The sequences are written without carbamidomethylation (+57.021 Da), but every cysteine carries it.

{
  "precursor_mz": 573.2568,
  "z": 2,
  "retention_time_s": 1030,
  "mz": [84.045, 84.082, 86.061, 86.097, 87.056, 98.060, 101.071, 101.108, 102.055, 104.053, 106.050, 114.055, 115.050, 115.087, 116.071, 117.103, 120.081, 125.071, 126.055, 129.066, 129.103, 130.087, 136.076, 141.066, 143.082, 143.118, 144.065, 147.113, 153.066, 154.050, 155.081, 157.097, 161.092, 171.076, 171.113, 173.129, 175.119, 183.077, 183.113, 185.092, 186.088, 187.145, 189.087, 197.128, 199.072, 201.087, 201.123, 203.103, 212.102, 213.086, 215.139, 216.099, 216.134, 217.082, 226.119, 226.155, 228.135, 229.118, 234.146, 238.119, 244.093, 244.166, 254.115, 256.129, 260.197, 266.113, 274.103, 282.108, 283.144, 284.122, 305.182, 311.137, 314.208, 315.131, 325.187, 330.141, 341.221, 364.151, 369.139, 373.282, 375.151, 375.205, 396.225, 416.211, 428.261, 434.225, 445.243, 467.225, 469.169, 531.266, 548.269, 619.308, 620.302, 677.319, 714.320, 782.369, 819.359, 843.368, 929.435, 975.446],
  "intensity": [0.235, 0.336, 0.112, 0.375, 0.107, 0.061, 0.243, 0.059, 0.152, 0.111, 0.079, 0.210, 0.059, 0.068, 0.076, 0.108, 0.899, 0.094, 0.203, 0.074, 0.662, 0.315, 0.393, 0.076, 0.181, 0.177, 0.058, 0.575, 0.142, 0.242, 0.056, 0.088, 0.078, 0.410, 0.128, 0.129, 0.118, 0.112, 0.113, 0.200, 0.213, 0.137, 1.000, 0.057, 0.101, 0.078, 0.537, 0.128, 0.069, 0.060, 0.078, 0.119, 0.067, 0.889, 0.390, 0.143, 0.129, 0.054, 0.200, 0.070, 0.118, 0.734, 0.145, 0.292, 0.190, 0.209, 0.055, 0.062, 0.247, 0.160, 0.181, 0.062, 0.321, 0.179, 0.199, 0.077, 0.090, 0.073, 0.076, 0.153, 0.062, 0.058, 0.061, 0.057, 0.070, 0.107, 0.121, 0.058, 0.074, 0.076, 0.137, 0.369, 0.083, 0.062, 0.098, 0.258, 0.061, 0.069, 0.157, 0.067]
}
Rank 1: SEFYANEASK
How sure: 99%
Next best: -
Formula: C50H72N12O19
Calculated mass: 1144.5037 Da
Intensity explained: 41%
Backbone bonds with an ion: 8 of 9
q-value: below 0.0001
Order not fixed by the main ion series: S1-E2
Identified fragments: 147.113: y1, 234.146: y2, 305.182: y3, 434.225: y4, 548.269: y5, 619.308: y6, 782.369: y7, 929.435: y8, 217.082: b2, 364.151: b3, 129.103: y1-18, 130.087: y1-17, 216.134: y2-18, 416.211: y4-18, 199.072: b2-18, 189.087: a2, 315.131: internal ANE, 84.045: immonium E-18, 84.082: immonium K-17, 87.056: immonium N, 101.108: immonium K, 102.055: immonium E, 120.081: immonium F, 136.076: immonium Y

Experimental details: The sample was obtained from Felis catus. The sample: material: brain tissue; health: healthy. The proteins underwent trypsin digestion. Measured on Q Exactive HF (HCD).